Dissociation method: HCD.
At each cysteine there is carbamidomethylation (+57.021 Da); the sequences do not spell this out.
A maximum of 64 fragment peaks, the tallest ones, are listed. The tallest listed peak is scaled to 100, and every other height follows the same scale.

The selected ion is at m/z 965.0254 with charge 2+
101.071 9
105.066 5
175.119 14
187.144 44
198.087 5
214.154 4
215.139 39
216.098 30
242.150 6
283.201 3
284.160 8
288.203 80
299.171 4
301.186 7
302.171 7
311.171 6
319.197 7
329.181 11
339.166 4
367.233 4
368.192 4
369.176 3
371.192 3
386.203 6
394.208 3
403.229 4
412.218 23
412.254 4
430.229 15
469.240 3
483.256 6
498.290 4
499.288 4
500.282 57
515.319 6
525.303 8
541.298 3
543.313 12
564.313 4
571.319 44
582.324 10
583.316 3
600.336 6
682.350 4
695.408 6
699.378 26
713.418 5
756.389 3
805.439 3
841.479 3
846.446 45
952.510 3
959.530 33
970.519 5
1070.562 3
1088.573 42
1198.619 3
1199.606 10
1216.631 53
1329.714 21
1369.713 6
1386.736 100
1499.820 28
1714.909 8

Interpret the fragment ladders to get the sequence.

A neutral mass of 1928.036 Da follows from the precursor at m/z 965.0254 with charge 2+.

Start at 19.018 (water plus a proton) and follow the y series from the C-terminus:
y1 175.119: +156.101 = R
y2 288.203: +113.084 = L/I
y3 403.229: +115.026 = D
y4 500.282: +97.053 = P
y5 571.319: +71.037 = A
y6 699.378: +128.059 = Q
y7 846.446: +147.068 = F
y8 959.530: +113.084 = L/I
y9 1088.573: +129.043 = E
y10 1216.631: +128.058 = Q
y11 1329.714: +113.083 = L/I
y12 1386.736: +57.022 = G
y13 1499.820: +113.084 = L/I
y15 1714.909: +215.089 = a gap that could be N + T, or Q + S
What remains between the final y ion and the whole peptide (MH+)? 214.13 = a gap that could be L/I + T

b ladder as read from the N-terminus, with a proton (1.007) as the base:
b2 215.139: +214.132 = a gap that could be L/I + T
b3 302.171: +87.032 = S
b4 430.229: +128.058 = Q
b5 543.313: +113.084 = L/I
b6 600.336: +57.023 = G
b7 713.418: +113.082 = L/I
b8 841.479: +128.061 = Q
b9 970.519: +129.040 = E

So far the sequence reads [214.132 Da]SQLGLQELFQAPDLR, with masses in place of the unread parts. L is written for L/I.

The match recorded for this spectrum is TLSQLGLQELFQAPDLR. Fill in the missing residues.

- TL: calculated 214.132, observed 214.132
The peptide's calculated mass is 1928.037 Da.

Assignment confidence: secure, 99%
Peak assignments: 1386.736 -> y12, 288.203 -> y2, 500.282 -> y4, 1216.631 -> y10, 846.446 -> y7, 187.144 -> a2, 571.319 -> y5, 1088.573 -> y9, 215.139 -> b2, 959.530 -> y8, 216.098 -> internal-SQ, 1499.820 -> y13, 699.378 -> y6, 412.218 -> b4-H2O, 1329.714 -> y11, 430.229 -> b4, 175.119 -> y1, 543.313 -> b5, 329.181 -> internal-LSQ, 1199.606 -> y10-NH3, 582.324 -> b6-H2O, 101.071 -> immonium Q, 284.160 -> b3-H2O, 525.303 -> b5-H2O, 1714.909 -> y15, 302.171 -> b3, 600.336 -> b6, 1369.713 -> y12-NH3, 515.319 -> a5, 311.171 -> internal-LSQ-H2O, 386.203 -> y3-NH3, 695.408 -> b7-H2O, 483.256 -> y4-NH3, 242.150 -> internal-QL, 198.087 -> internal-SQ-H2O, 713.418 -> b7, 970.519 -> b9, 412.254 -> internal-QLGL, 682.350 -> y6-NH3, 299.171 -> internal-QLG, 214.154 -> internal-QL-CO, 403.229 -> y3, 371.192 -> internal-LQE, 952.510 -> b9-H2O, 1070.562 -> y9-H2O, 1198.619 -> y10-H2O, 841.479 -> b8, 805.439 -> y14-H2O(2+)